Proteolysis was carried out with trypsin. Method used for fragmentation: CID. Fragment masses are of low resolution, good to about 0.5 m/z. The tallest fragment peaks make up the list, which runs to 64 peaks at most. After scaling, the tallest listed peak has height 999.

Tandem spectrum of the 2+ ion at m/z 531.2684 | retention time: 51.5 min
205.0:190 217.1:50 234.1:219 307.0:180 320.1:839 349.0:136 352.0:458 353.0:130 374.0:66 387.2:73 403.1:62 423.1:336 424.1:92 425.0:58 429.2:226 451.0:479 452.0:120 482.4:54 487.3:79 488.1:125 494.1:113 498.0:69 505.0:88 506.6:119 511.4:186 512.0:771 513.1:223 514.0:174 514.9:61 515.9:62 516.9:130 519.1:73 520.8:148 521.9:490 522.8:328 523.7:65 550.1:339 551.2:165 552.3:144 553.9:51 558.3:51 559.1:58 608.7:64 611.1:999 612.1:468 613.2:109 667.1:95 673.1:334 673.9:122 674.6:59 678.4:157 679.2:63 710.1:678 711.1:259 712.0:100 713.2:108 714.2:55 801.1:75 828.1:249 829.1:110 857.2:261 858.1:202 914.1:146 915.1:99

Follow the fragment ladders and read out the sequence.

Precursor record: m/z 531.2684 | charge 2+ | neutral mass 1060.522 Da.

In the y series, reading runs from the C-terminus and begins at water plus a proton (19.018):
y2 234.1: +215.1 = a gap that may be K/Q + S, or N + T (this step gives no order)
y3 349.0: +114.9 = D
y4 512.0: +163.0 = Y
y5 611.1: +99.1 = V
y6 710.1: +99.0 = V
y7 857.2: +147.1 = F
y8 914.1: +56.9 = G
What is left from the last y ion to MH+: 147.4 = F

b series (read from the N-terminus; start 1.007, a proton):
b2 205.0: +204.0 = a gap that may be F + G, or G + M(+15.99) (this step gives no order)
b3 352.0: +147.0 = F
b4 451.0: +99.0 = V
b5 550.1: +99.1 = V
b6 713.2: +163.1 = Y
b7 828.1: +114.9 = D
From the last b ion to the whole peptide (MH+ - H2O): 215.4 = a gap that may be K/Q + S, or N + T (this step gives no order)

Sequence with mass gaps: FGFVVYD<215.1>.

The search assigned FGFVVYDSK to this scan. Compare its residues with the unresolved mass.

215.1 = SK (calculated 215.127)
The whole peptide comes to 1060.523 Da, against 1060.522 measured.

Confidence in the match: secure
Fragment assignments:
* 205.0 = b2
* 217.1 = y2-NH3
* 234.1 = y2
* 349.0 = y3
* 352.0 = b3
* 353.0 = b3 M+1
* 429.2 = y7^2+
* 451.0 = b4
* 452.0 = b4 M+1
* 494.1 = y4-H2O
* 512.0 = y4
* 513.1 = y4 M+1
* 521.9 = precursor-H2O^2+
* 550.1 = b5
* 551.2 = b5 M+1
* 611.1 = y5
* 612.1 = y5 M+1
* 710.1 = y6
* 711.1 = y6 M+1
* 713.2 = b6
* 714.2 = b6 M+1
* 828.1 = b7
* 829.1 = b7 M+1
* 857.2 = y7
* 914.1 = y8